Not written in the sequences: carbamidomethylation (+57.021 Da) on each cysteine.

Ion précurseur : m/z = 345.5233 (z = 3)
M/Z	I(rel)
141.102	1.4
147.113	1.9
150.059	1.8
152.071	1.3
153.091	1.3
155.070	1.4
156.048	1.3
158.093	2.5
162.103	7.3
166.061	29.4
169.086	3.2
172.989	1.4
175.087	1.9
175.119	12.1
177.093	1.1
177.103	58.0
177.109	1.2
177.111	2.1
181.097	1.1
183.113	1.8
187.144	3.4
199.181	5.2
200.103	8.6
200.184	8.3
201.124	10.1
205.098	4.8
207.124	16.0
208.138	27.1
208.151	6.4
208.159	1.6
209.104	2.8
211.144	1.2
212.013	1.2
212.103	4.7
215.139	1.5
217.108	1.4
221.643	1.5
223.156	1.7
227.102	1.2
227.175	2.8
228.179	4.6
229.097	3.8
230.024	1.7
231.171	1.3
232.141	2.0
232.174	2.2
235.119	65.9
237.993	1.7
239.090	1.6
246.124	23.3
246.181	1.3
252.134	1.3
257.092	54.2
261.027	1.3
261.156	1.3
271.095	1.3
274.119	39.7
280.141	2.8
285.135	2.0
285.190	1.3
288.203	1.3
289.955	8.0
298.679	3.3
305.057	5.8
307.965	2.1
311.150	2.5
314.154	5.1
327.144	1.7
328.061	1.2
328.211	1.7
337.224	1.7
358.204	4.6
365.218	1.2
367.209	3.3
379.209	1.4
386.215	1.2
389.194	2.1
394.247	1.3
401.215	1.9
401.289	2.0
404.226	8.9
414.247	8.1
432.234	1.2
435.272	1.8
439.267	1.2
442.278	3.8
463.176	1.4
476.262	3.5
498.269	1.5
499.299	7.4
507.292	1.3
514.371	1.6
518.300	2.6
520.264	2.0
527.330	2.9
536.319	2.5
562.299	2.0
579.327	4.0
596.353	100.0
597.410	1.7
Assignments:
175.119: y1 +R
232.141: y2 +G
442.278: y4 +PL
221.643: y4²⁺
499.299: y5 +G
596.353: y6 +P
298.679: y6²⁺
367.209: y7²⁺ +H
205.098: b2 +GF
158.093: y1-NH3
579.327: y6-NH3
177.103: a2
252.134: internal-PGP
365.218: internal-PGPL
389.194: internal-PHPG
Peptide candidates:
- GFPHPGPLGR [99%]
Modifications: none
Elemental formula: C48H71N15O11
Precursor mass error: +2.2 ppm
Share of listed intensity explained: 31%
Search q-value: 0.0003
Protein match: VPS10 domain-containing receptor SorCS1 (Sorcs1, Q9JLC4)
Observed mass: 1033.548 Da
Order not fixed by the main ion series: G1-F2, P7-L8

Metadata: In terms of species, the sample is from Mus musculus. Conditions of this sample: material: cerebrospinal fluid. Proteins were cut into peptides with trypsin. Which instrument and fragmentation? Q Exactive HF and HCD.